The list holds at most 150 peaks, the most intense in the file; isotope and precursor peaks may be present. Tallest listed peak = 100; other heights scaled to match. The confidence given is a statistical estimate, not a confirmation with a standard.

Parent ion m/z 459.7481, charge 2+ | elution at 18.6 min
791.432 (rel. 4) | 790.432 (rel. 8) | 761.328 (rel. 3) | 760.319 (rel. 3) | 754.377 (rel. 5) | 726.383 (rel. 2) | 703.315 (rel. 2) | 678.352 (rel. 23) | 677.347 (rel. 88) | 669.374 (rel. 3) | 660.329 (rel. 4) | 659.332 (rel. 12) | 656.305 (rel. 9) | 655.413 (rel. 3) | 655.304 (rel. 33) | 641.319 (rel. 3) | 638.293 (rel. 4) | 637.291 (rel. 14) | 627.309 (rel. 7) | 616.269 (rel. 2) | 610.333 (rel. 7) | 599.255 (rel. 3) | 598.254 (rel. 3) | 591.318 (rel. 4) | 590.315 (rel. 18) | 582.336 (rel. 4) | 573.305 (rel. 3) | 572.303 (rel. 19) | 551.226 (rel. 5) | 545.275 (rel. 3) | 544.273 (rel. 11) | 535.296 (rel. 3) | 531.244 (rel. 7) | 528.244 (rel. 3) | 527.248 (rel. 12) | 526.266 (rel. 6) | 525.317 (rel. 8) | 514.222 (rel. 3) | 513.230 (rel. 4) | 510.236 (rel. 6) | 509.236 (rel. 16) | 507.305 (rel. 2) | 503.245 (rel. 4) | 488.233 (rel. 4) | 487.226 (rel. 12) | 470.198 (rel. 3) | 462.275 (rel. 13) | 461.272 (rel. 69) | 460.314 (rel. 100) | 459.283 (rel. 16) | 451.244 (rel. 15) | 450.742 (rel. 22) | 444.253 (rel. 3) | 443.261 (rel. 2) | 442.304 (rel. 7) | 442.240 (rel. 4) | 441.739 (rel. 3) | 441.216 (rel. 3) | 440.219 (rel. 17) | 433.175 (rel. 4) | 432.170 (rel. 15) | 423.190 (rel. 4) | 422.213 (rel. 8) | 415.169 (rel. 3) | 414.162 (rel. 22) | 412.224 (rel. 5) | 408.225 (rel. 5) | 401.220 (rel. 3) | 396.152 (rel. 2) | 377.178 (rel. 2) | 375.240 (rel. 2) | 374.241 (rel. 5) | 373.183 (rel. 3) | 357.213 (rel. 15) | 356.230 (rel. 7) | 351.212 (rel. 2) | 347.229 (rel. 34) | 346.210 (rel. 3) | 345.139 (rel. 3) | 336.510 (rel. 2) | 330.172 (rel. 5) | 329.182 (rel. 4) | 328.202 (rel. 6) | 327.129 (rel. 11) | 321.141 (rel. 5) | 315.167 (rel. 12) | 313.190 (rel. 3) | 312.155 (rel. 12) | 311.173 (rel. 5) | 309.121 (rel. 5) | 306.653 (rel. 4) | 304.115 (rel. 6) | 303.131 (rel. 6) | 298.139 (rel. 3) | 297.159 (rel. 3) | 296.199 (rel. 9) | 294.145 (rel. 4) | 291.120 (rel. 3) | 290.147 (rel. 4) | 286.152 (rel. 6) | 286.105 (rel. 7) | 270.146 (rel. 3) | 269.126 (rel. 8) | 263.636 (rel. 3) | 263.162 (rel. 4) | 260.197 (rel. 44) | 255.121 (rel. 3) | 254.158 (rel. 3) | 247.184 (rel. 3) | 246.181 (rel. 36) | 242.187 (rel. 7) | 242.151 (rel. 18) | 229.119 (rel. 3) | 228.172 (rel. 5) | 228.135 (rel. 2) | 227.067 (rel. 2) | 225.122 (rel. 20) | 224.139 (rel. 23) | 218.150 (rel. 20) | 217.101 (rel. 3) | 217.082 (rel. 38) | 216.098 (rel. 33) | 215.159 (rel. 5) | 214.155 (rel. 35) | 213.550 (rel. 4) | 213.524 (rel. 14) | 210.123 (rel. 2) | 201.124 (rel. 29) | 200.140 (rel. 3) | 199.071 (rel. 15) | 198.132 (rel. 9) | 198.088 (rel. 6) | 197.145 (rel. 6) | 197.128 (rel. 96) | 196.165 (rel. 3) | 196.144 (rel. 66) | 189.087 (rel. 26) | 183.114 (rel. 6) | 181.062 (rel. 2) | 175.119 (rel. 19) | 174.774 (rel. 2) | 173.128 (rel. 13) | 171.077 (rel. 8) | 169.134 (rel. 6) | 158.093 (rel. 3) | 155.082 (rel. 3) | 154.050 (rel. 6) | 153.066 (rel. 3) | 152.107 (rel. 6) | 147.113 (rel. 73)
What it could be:
1) QLSESQVK (confidence 0.99)
Elemental formula: C38H67N11O15 | Theoretical neutral mass: 917.4818 Da | Backbone bonds with an ion: 6 of 7 | Protein match: Serine/threonine-protein phosphatase 2A catalytic subunit alpha isoform (PPP2CA, P67775) | Taxon: Homo sapiens | Stretches of unproven order: E4-S5
Annotation: 147.11 (y1) | 246.18 (y2) | 374.24 (y3) | 590.32 (y5) | 677.35 (y6) | 790.43 (y7) | 242.15 (b2) | 329.18 (b3) | 228.17 (y2-H2O) | 356.23 (y3-H2O) | 357.21 (y3-NH3) | 443.26 (y4-H2O) | 572.30 (y5-H2O) | 659.33 (y6-H2O) | 330.17 (y6-H2O++) | 224.14 (b2-H2O) | 225.12 (b2-NH3) | 311.17 (b3-H2O) | 312.16 (b3-NH3) | 440.22 (b4-H2O) | 527.25 (b5-H2O) | 655.30 (b6-H2O) | 754.38 (b7-H2O) | 214.16 (a2) | 450.74 (precursor-H2O++) | 286.11 (internal SES-H2O) | 297.16 (internal SQV-H2O) | 304.12 (internal SES) | 315.17 (internal SQV) | 327.13 (internal ESQ-H2O) | 345.14 (internal ESQ) | 432.17 (internal SESQ) | 215.16 (a2 isotope) | 247.18 (y2 isotope) | 433.18 (internal SESQ isotope) | 451.24 (precursor-H2O++ isotope) | 573.31 (y5-H2O isotope) | 591.32 (y5 isotope) | 656.31 (b6-H2O isotope) | 678.35 (y6 isotope) | 791.43 (y7 isotope)

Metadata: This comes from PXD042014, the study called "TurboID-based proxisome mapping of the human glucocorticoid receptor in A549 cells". The sample derives from Homo sapiens. Sample details: strain: A549; material: cells; extract: streptavidin pull-down of biotinylated proteins. The digesting enzyme was trypsin. The mass spectrometer used was Q Exactive HF, with HCD as the fragmentation method.